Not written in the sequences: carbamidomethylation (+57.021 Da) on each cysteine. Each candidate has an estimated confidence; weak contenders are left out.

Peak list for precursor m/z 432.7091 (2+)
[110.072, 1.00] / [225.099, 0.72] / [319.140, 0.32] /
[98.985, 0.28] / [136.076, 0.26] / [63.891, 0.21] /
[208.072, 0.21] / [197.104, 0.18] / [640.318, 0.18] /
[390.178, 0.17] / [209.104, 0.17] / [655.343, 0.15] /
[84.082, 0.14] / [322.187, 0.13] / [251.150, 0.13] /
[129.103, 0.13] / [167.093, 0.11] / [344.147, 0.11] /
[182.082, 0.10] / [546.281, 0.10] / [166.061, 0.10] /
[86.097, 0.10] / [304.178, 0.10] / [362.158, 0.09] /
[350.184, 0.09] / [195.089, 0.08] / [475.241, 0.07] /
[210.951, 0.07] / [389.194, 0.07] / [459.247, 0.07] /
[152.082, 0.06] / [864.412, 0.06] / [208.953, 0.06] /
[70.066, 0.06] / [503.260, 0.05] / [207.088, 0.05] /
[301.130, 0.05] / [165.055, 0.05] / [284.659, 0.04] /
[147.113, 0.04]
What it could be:
  SHHLAHY: firm
Modified residues: none; Chemical formula: C39H53N13O10; Monoisotopic mass: 863.4038 Da; Precursor error: -0.2 ppm; Matched intensity: 68%; Backbone bonds with an ion: 6 of 6; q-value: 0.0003; From protein: Secretogranin-1 (Chgb, P16014); Species: Mus musculus
Ion assignments: 86.097: immonium L/I; 110.072: immonium H; 136.076: immonium Y; 182.082: y1; 197.104: a2; 207.088: b2-H2O; 209.104: AH internal; 225.099: b2; 251.150: HL internal; 301.130: y2-H2O; 319.140: y2; 322.187: HLA internal; 344.147: b3-H2O; 362.158: b3; 389.194: y6++; 390.178: y3; 459.247: HHLA internal; 475.241: b4; 503.260: y4; 546.281: b5; 640.318: y5; 864.412: precursor

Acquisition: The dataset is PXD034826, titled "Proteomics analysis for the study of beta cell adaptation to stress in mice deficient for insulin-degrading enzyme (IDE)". Sample from Mus musculus. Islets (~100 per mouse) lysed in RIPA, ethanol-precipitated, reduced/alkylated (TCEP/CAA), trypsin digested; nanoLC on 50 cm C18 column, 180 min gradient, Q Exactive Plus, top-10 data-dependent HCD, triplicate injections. Conditions of this sample: strain: NOD; material: pancreatic islets. The enzyme used for digestion was trypsin. The software merged each recognised isotope cluster into one peak at charge 1.